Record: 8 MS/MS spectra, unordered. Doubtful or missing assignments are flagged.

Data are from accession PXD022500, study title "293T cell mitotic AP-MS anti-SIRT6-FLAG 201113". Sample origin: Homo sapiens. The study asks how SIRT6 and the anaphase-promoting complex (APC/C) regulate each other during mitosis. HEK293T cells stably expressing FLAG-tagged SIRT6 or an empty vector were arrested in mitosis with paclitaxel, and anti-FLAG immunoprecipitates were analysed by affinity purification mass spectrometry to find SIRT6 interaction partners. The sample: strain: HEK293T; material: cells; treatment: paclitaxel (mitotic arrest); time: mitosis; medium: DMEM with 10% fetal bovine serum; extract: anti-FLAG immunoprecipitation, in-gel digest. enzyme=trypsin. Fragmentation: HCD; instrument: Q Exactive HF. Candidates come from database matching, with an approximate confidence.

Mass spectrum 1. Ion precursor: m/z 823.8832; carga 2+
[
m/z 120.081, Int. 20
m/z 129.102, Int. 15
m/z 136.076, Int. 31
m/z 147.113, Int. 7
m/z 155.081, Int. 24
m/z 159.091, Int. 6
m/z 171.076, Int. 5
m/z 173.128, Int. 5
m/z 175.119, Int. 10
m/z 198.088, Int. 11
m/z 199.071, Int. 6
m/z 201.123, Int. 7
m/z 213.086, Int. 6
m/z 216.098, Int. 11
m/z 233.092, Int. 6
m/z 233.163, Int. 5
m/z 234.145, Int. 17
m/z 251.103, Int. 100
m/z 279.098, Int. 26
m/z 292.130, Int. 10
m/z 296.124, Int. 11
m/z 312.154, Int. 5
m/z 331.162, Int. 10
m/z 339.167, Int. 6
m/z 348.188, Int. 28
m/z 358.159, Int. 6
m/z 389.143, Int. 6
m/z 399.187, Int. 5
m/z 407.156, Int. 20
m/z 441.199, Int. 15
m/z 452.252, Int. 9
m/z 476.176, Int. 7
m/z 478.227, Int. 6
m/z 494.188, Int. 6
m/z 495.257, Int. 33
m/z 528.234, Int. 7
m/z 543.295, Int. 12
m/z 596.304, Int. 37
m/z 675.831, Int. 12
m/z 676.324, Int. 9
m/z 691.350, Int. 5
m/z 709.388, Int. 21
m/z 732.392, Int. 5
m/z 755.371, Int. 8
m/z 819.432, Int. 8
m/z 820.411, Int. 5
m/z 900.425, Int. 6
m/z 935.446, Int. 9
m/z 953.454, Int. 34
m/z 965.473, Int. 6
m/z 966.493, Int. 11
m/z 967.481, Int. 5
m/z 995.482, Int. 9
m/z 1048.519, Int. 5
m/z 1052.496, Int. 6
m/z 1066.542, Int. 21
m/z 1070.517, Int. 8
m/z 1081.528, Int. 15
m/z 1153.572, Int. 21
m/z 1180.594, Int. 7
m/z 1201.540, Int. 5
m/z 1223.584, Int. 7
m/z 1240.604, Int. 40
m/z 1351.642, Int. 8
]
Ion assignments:
- 147.113: y1
- 234.145: y2
- 348.188: y3
- 495.257: y4
- 596.304: y5
- 709.388: y6
- 953.454: y8
- 1066.542: y9
- 1153.572: y10
- 1240.604: y11
- 279.098: b2
- 407.156: b3
- 494.188: b4
- 129.102: y1-H2O
- 331.162: y3-NH3
- 478.227: y4-NH3
- 935.446: y8-H2O
- 1223.584: y11-NH3
- 1351.642: y12-NH3
- 675.831: y12-H2O(2+)
- 676.324: y12-NH3(2+)
- 389.143: b3-H2O
- 476.176: b4-H2O
- 251.103: a2
- 173.128: internal-SL-CO
- 198.088: internal-QS-H2O
- 201.123: internal-SL
- 216.098: internal-QS
- 292.130: internal-YQ
- 358.159: internal-LED
- 120.081: imm F
- 136.076: imm Y
Call: DYQSSLEDLTFNSK, 0.99
PTMs: none

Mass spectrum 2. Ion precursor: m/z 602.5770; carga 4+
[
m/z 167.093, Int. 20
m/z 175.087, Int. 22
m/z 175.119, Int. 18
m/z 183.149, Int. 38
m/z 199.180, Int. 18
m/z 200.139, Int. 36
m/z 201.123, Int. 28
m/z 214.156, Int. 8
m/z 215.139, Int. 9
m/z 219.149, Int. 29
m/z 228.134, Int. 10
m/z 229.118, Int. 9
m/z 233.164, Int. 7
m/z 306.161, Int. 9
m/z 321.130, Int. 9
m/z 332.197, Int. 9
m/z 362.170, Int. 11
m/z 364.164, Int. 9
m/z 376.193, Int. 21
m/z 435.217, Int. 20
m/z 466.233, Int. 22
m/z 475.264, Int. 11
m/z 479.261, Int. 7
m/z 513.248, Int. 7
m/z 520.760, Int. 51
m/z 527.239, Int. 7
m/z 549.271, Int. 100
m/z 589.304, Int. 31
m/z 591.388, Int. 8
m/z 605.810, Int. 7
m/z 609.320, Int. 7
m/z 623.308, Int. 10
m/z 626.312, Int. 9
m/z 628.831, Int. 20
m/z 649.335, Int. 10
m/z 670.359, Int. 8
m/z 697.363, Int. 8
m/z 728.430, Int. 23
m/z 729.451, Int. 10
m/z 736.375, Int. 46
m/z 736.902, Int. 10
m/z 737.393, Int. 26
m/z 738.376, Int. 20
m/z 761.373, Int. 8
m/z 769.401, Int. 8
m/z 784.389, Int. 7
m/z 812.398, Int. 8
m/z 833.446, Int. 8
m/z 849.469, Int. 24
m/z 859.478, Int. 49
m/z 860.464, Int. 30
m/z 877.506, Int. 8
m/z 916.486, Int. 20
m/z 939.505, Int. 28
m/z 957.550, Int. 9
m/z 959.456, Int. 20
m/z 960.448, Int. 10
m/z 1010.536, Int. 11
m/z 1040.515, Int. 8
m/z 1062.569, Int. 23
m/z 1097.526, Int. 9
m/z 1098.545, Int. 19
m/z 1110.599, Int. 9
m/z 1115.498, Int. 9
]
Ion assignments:
- 364.164: y3
- 649.335: y6
- 859.478: y8
- 435.217: b7(2+)
- 1097.526: b9
- 549.271: b9(2+)
- 605.810: b10(2+)
Call: HPPH(cam)TELLDLQPLPITALGC(cam)K, 0.10 / (cam)-HPPHTELLDLQPLPITALGC(cam)K, 0.10 / H(cam)PPHTELLDLQPLPITALGC(cam)K, 0.10 / none of these, 0.70
The doubt is over which residue is modified.

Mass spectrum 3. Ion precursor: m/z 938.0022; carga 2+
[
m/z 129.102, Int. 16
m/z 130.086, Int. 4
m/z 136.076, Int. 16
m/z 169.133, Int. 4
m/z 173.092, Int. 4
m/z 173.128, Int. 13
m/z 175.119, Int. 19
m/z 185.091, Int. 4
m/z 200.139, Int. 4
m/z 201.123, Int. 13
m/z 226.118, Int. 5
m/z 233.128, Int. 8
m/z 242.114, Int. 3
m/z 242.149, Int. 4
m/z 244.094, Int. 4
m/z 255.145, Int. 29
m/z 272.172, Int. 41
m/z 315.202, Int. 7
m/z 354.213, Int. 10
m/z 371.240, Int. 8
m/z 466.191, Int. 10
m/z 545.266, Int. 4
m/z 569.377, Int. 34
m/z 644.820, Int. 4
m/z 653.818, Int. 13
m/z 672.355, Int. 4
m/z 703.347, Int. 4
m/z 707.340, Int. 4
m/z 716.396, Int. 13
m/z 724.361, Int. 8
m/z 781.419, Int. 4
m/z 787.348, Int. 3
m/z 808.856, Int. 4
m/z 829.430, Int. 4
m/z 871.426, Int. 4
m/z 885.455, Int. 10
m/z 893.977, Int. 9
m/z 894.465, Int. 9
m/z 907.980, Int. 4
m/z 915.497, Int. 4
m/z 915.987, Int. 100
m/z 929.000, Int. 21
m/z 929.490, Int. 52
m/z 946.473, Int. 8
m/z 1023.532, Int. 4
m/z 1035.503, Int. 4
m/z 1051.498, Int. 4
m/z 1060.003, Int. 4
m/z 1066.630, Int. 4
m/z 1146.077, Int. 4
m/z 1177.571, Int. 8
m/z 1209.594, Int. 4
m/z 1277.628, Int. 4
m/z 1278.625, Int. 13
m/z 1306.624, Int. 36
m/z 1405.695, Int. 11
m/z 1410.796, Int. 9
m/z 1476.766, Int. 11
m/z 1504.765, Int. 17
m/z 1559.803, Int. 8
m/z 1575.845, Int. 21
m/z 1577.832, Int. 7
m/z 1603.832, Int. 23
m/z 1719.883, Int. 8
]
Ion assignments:
- 175.119: y1
- 272.172: y2
- 371.240: y3
- 569.377: y5
- 201.123: b2
- 466.191: b4
- 707.340: b6
- 1035.503: b9
- 1306.624: b12
- 1405.695: b13
- 1504.765: b14
- 1603.832: b15
- 255.145: y2-NH3
- 354.213: y3-NH3
- 829.430: y15-NH3(2+)
- 173.128: a2
- 1278.625: a12
- 1476.766: a14
- 1575.845: a15
- 929.000: parent-H2O(2+)
- 929.490: parent-NH3(2+)
- 173.092: internal-TA
- 242.149: internal-LQ
Call: TVNELQNLTAAEVVVPR + a sodium ion in place of a proton (+21.982 Da) (site open), 0.90

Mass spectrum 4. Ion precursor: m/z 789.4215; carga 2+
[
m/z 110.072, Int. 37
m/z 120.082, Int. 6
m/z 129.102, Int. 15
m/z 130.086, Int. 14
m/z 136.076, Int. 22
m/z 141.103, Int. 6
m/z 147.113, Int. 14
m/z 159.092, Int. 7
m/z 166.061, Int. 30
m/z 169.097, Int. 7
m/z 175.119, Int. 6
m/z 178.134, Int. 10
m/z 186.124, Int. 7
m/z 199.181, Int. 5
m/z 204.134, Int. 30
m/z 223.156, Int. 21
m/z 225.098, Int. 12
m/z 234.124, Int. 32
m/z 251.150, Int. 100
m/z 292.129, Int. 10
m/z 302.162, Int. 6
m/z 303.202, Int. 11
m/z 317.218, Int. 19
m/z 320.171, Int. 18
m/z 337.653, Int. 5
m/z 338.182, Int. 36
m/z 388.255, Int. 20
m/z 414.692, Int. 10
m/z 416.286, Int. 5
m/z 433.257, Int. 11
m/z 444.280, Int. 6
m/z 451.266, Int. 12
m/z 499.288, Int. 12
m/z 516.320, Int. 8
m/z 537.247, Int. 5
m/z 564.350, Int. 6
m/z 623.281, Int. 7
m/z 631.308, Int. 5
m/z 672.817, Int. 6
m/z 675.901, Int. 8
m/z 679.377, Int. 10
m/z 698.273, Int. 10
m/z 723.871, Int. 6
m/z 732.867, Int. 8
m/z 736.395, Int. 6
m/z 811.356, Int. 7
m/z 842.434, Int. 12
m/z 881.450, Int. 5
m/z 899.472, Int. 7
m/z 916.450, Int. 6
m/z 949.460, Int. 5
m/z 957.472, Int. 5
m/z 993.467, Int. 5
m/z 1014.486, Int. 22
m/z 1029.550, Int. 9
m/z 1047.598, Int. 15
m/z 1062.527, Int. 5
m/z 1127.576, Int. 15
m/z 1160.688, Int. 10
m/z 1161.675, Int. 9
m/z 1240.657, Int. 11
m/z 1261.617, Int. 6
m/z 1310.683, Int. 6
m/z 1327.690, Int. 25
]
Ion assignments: none
Call: no reliable match

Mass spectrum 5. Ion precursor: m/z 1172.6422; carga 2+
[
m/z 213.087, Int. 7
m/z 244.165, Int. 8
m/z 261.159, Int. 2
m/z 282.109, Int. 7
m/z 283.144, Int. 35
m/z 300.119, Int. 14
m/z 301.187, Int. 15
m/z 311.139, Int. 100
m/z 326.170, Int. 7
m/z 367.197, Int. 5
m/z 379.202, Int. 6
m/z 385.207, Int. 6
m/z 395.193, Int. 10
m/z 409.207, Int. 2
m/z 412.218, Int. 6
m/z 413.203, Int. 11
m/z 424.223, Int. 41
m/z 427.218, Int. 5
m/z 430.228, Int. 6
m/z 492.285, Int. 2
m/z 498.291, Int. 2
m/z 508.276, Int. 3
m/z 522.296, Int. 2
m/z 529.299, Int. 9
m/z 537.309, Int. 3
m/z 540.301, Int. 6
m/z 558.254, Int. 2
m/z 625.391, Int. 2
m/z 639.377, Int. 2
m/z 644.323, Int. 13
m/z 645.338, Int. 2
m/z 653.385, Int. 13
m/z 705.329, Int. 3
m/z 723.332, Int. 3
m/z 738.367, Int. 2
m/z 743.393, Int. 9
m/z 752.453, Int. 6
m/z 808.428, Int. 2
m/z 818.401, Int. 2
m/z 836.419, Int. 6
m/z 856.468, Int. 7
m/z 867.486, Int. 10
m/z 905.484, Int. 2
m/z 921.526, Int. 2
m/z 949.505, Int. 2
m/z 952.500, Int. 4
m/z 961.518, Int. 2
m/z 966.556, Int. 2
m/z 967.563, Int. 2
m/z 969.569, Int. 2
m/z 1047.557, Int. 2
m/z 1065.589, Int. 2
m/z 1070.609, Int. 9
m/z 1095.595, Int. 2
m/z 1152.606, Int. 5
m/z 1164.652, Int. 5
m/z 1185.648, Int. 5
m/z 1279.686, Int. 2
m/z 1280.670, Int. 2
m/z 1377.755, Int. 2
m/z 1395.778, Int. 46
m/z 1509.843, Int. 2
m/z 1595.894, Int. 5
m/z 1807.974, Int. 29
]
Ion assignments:
- 244.165: y2
- 430.228: y3
- 529.299: y4
- 644.323: y5
- 743.393: y6
- 856.468: y7
- 969.569: y8
- 1070.609: y9
- 1185.648: y10
- 1395.778: y12
- 1595.894: y14
- 1807.974: y16
- 311.139: b2
- 424.223: b3
- 537.309: b4
- 836.419: b7
- 949.505: b8
- 412.218: y3-H2O
- 413.203: y3-NH3
- 1377.755: y12-H2O
- 952.500: y17-NH3(2+)
- 818.401: b7-H2O
- 283.144: a2
- 808.428: a7
- 213.087: internal-PD
- 261.159: internal-FI
- 282.109: internal-PDS-H2O
- 300.119: internal-PDS
- 326.170: internal-LPD
- 427.218: internal-PLDT
- 540.301: internal-PLDTL
- 653.385: internal-PLDTLL
Call: YFILPDSLPLDTLLVDVE(cam)PK, 0.45 / YFILPDSLPLDTLLVDVEPK(cam), 0.25 / none of these, 0.30
The doubt is over which residue is modified.

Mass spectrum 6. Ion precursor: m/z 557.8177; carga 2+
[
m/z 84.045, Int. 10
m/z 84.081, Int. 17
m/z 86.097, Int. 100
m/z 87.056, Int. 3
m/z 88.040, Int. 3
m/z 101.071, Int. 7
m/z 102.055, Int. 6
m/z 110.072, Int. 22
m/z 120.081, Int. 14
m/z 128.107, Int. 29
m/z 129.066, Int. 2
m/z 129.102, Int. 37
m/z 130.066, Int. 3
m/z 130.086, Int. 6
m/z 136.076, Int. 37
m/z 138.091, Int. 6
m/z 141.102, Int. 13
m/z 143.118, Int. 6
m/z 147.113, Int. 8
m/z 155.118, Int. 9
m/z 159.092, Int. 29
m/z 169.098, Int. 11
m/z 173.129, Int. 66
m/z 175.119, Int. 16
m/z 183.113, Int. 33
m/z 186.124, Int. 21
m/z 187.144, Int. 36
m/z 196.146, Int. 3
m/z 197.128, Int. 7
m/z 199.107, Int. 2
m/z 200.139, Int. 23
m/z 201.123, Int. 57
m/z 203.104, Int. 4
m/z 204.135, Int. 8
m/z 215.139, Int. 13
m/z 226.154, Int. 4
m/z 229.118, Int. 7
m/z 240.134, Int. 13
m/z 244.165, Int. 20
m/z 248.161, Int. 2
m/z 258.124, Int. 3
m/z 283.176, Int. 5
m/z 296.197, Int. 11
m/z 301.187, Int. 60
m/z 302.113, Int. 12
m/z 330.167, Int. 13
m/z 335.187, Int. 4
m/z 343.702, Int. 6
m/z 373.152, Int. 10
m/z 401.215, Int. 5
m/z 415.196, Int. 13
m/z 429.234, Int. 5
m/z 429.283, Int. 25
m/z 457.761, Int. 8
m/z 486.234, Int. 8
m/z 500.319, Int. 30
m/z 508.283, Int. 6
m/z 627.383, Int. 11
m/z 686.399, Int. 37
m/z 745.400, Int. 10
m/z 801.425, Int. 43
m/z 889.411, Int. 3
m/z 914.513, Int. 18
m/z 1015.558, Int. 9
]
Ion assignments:
- 147.113: y1
- 244.165: y2
- 429.283: y3
- 500.319: y4
- 686.399: y5
- 343.702: y5(2+)
- 801.425: y6
- 401.215: y6(2+)
- 914.513: y7
- 457.761: y7(2+)
- 1015.558: y8
- 508.283: y8(2+)
- 201.123: b2
- 429.234: b4
- 129.102: y1-H2O
- 130.086: y1-NH3
- 226.154: y2-H2O
- 335.187: y5-NH3(2+)
- 183.113: b2-H2O
- 296.197: b3-H2O
- 173.129: a2
- 187.144: internal-TL-CO
- 197.128: internal-TL-H2O
- 215.139: internal-TL
- 229.118: internal-LD
- 258.124: internal-WA
- 283.176: internal-K(cam)P
- 302.113: internal-DW
- 330.167: internal-TLD
- 373.152: internal-DWA
- 415.196: internal-LDW
- 486.234: internal-LDWA
- 84.081: imm K-NH3
- 86.097: imm L/I
- 88.040: imm D
- 159.092: imm W
Call: VTLDWAK(cam)PK, 0.70 / none of these, 0.30

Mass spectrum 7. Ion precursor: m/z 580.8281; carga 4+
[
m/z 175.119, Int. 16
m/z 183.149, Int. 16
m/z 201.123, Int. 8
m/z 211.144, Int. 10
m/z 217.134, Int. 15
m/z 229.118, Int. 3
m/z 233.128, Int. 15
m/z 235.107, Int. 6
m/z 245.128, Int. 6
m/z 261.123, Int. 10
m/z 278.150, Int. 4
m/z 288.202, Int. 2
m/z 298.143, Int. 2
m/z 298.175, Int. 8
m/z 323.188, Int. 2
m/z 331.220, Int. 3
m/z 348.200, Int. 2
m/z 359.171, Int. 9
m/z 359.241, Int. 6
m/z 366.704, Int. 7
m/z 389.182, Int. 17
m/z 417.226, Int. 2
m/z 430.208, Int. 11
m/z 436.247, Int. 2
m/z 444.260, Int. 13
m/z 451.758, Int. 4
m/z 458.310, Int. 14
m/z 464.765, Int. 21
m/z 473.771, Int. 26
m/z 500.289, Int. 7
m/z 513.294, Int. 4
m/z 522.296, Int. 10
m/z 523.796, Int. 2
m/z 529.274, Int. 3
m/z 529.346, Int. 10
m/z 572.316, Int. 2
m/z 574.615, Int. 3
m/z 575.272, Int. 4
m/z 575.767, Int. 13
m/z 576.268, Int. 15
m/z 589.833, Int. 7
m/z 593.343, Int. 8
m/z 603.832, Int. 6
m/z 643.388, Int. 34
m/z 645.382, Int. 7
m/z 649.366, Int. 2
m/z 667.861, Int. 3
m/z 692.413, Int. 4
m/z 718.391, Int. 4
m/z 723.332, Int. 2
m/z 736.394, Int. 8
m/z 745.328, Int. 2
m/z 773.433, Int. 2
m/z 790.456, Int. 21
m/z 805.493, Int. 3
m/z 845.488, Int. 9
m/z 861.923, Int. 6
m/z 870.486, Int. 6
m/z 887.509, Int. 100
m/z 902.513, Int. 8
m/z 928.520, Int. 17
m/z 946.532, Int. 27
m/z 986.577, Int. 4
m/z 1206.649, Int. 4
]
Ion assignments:
- 175.119: y1
- 288.202: y2
- 359.241: y3
- 458.310: y4
- 529.346: y5
- 643.388: y6
- 790.456: y7
- 887.509: y8
- 444.260: y8(2+)
- 986.577: y9
- 211.144: b2
- 298.175: b3
- 323.188: b6(2+)
- 366.704: b7(2+)
- 845.488: b8
- 946.532: b9
- 473.771: b9(2+)
- 522.296: b10(2+)
- 1206.649: b11
- 603.832: b11(2+)
- 667.861: b12(2+)
- 773.433: y7-NH3
- 870.486: y8-NH3
- 928.520: b9-H2O
- 464.765: b9-H2O(2+)
- 513.294: b10-H2O(2+)
- 183.149: a2
- 201.123: internal-LS
- 217.134: internal-PF-CO
- 233.128: internal-PY-CO
- 245.128: internal-PF
- 261.123: internal-PY
- 348.200: internal-PLH
- 359.171: internal-PFN
- 389.182: internal-PYQ
- 430.208: internal-PFNA
- 529.274: internal-PFNAV
- 649.366: internal-PLHSLT
Call: PLSPLHSLTPYQVPFNAVALR, 0.99
PTMs: none

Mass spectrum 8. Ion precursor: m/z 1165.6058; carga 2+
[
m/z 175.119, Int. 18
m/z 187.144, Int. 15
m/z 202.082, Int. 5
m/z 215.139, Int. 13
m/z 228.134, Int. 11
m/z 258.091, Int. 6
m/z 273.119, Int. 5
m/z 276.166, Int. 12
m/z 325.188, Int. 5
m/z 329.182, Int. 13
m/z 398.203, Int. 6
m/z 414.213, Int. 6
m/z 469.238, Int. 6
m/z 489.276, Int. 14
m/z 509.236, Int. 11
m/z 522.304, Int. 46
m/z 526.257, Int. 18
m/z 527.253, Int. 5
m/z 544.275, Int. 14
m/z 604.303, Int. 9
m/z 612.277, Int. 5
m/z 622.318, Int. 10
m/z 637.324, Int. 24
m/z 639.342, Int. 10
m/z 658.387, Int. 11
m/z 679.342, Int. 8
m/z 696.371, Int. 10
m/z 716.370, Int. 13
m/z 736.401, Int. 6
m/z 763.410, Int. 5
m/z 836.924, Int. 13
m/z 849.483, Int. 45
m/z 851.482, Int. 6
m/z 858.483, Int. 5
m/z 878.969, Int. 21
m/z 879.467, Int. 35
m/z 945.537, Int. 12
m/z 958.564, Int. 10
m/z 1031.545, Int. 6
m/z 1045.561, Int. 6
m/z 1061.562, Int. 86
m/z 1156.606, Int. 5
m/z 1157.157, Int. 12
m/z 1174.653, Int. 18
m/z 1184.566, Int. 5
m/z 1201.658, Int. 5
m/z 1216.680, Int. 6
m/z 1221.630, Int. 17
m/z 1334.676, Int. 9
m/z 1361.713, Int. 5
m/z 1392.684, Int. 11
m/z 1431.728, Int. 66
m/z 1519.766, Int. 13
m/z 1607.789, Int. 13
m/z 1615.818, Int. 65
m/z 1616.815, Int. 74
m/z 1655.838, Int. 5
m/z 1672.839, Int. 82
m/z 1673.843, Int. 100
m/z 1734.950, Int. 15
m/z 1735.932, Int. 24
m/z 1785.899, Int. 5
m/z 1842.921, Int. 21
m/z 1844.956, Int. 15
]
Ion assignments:
- 175.119: y1
- 276.166: y2
- 522.304: y4
- 637.324: y5
- 736.401: y6
- 849.483: y7
- 1061.562: y9
- 1174.653: y10
- 1334.676: y11
- 1431.728: y12
- 716.370: y12(2+)
- 1615.818: y14
- 1672.839: y15
- 836.924: y15(2+)
- 215.139: b2
- 329.182: b3
- 544.275: b6
- 398.203: b4-H2O
- 469.238: b5-H2O
- 526.257: b6-H2O
- 639.342: b7-H2O
- 696.371: b8-H2O
- 187.144: a2
- 202.082: internal-NS
- 228.134: internal-IN
- 258.091: internal-PC(cam)
- 273.119: internal-NSA
- 325.188: internal-GLGP
- 1616.815: y14+i
- 1673.843: y15+i
Call: TINSAGLGPSPC(cam)LPDLVDFVTR with an M+1 precursor, 0.99
PTMs: carbamidomethylation on C12